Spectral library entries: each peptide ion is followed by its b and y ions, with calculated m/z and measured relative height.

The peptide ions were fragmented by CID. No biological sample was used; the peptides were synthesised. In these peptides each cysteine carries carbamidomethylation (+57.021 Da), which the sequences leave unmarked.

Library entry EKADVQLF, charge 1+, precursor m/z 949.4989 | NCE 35
329.182 [2%] b3
407.229 [2%] y3
444.209 [6%] b4
506.297 [2%] y4
543.277 [18%] b5
621.324 [3%] y5
671.336 [25%] b6
692.361 [7%] y6
784.420 [100%] b7
820.456 [7%] y7

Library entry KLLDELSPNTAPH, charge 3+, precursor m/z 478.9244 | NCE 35
156.077 [1%] y1
253.130 [2%] y2
318.659 [100%] y6 2+
324.167 [3%] y3
355.270 [7%] b3
356.716 [4%] b6 2+
362.175 [15%] y7 2+
400.232 [18%] b7 2+
425.214 [5%] y4
448.758 [2%] b8 2+
470.297 [5%] b4
505.779 [3%] b9 2+
539.257 [4%] y5
540.751 [1%] y10 2+
556.303 [5%] b10 2+
591.822 [7%] b11 2+
597.293 [2%] y11 2+
599.340 [4%] b5
636.310 [16%] y6
653.836 [1%] y12 2+
712.424 [13%] b6
723.342 [3%] y7
799.456 [54%] b7

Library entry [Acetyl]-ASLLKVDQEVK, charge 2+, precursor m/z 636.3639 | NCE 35
201.087 [6%] b2
246.181 [22%] y2
314.171 [52%] b3
375.224 [2%] y3
423.240 [5%] y7 2+
427.255 [25%] b4
479.782 [12%] y8 2+
503.282 [38%] y4
536.324 [10%] y9 2+
555.350 [3%] b5
579.840 [38%] y10 2+
618.309 [42%] y5
654.419 [19%] b6
717.378 [91%] y6
769.445 [56%] b7
845.473 [100%] y7
897.504 [4%] b8
958.557 [39%] y8
1026.547 [23%] b9
1071.641 [2%] y9
1125.615 [11%] b10

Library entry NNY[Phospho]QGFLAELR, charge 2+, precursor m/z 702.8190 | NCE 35
229.093 [13%] b2
288.203 [39%] y2
417.246 [60%] y3
472.123 [41%] b3
488.283 [95%] y4
588.776 [8%] y9 2+
600.181 [33%] b4
601.367 [100%] y5
645.798 [19%] y10 2+
657.203 [11%] b5
748.435 [24%] y6
804.271 [18%] b6
805.457 [96%] y7
917.355 [26%] b7
933.515 [88%] y8
988.392 [18%] b8
1117.435 [16%] b9
1176.545 [47%] y9
1230.519 [10%] b10

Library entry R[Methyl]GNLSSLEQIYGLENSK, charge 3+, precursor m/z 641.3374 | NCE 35
234.145 [3%] y2
348.188 [12%] y3
405.703 [5%] y7 2+
436.235 [10%] b8 2+
455.272 [2%] b4
462.245 [4%] y8 2+
477.230 [20%] y4
500.265 [26%] b9 2+
526.275 [5%] y9 2+
542.305 [9%] b5
556.807 [100%] b10 2+
590.314 [9%] y5
629.337 [32%] b6
647.336 [18%] y6
666.849 [9%] b12 2+
723.391 [29%] b13 2+
742.421 [6%] b7
787.912 [26%] b14 2+
810.399 [55%] y7
844.934 [13%] b15 2+
871.463 [4%] b8
888.450 [7%] b16 2+
923.483 [6%] y8
999.522 [12%] b9
1051.542 [3%] y9
1112.606 [4%] b10
1180.584 [1%] y10

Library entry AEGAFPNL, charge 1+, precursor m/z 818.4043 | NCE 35
246.145 [2%] y2
329.146 [1%] b4
343.198 [100%] y3
476.214 [16%] b5
490.266 [24%] y4
573.267 [3%] b6
618.325 [5%] y6
687.310 [11%] b7

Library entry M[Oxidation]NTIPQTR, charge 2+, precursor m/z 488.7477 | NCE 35
251.143 [1%] y4 2+
262.086 [13%] b2
276.167 [2%] y2
363.133 [10%] b3
404.225 [2%] y3
476.217 [24%] b4
501.278 [100%] y4
614.362 [14%] y5
715.410 [11%] y6
829.453 [1%] y7

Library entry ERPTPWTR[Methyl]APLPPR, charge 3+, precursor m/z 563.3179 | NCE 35
175.119 [1%] y1
272.172 [3%] y2
286.151 [14%] b2
290.184 [3%] y5 2+
325.703 [3%] y6 2+
369.224 [7%] y3
383.204 [8%] b3
384.195 [9%] b6 2+
410.761 [3%] y7 2+
434.719 [5%] b7 2+
461.285 [4%] y8 2+
482.309 [8%] y4
484.251 [3%] b4
519.778 [23%] b8 2+
554.325 [70%] y9 2+
555.296 [7%] b9 2+
579.361 [16%] y5
581.304 [1%] b5
602.851 [8%] y10 2+
603.823 [5%] b10 2+
650.398 [12%] y6
653.375 [3%] y11 2+
660.365 [24%] b11 2+
701.901 [100%] y12 2+
708.891 [4%] b12 2+
757.417 [9%] b13 2+
767.383 [4%] b6
868.431 [5%] b7